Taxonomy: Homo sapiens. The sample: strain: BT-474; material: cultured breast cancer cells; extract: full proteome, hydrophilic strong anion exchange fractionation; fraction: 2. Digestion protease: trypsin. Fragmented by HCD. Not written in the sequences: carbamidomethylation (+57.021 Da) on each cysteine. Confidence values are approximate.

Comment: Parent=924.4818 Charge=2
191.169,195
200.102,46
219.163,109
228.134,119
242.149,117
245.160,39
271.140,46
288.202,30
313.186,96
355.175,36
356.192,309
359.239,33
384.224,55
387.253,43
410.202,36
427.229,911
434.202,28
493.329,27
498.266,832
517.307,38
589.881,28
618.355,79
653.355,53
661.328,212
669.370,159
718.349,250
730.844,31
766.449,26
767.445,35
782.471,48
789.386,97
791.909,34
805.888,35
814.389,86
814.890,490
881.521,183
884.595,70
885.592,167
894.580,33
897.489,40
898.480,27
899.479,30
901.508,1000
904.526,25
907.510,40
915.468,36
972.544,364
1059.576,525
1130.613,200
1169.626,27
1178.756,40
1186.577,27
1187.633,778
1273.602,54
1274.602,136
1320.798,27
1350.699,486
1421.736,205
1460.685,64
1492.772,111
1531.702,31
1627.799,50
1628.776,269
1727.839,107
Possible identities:
  (+43.01)-ALQAAYGASAPSVTSAALR [0.99]
Modifications: carbamylation on the N-terminus; Elemental formula: C79H130N24O27; Calculated mass: 1846.9537 Da; From protein: Aflatoxin B1 aldehyde reductase member 2 (AKR7A2, O43488); Residues: 279-297; Species: Homo sapiens
Assignments:
191.169,195 (?)
200.102,46 (internal-QA)
219.163,109 (?)
228.134,119 (b2+)
242.149,117 (internal-LQ)
245.160,39 (?)
271.140,46 (internal-QAA)
288.202,30 (y2+)
313.186,96 (internal-LQA)
355.175,36 (?)
356.192,309 (b3+)
359.239,33 (y3+)
384.224,55 (internal-LQAA)
387.253,43 (?)
410.202,36 (b4-NH3+)
427.229,911 (b4+)
434.202,28 (internal-QAAY)
493.329,27 (?)
498.266,832 (b5+)
517.307,38 (y5+)
589.881,28 (?)
618.355,79 (y6+)
653.355,53 (?)
661.328,212 (b6+)
669.370,159 (?)
718.349,250 (b7+)
730.844,31 (?)
766.449,26 (?)
767.445,35 (?)
782.471,48 (?)
789.386,97 (b8+)
791.909,34 (?)
805.888,35 (?)
814.389,86 (?)
814.890,490 (?)
881.521,183 (?)
884.595,70 (?)
885.592,167 (?)
894.580,33 (?)
897.489,40 (?)
898.480,27 (?)
899.479,30 (?)
901.508,1000 (y9+)
904.526,25 (?)
907.510,40 (?)
915.468,36 (p-H2O++)
972.544,364 (y10+)
1059.576,525 (y11+)
1130.613,200 (y12+)
1169.626,27 (y13-H2O+)
1178.756,40 (?)
1186.577,27 (?)
1187.633,778 (y13+)
1273.602,54 (?)
1274.602,136 (?)
1320.798,27 (?)
1350.699,486 (y14+)
1421.736,205 (y15+)
1460.685,64 (?)
1492.772,111 (y16+)
1531.702,31 (?)
1627.799,50 (?)
1628.776,269 (?)
1727.839,107 (?)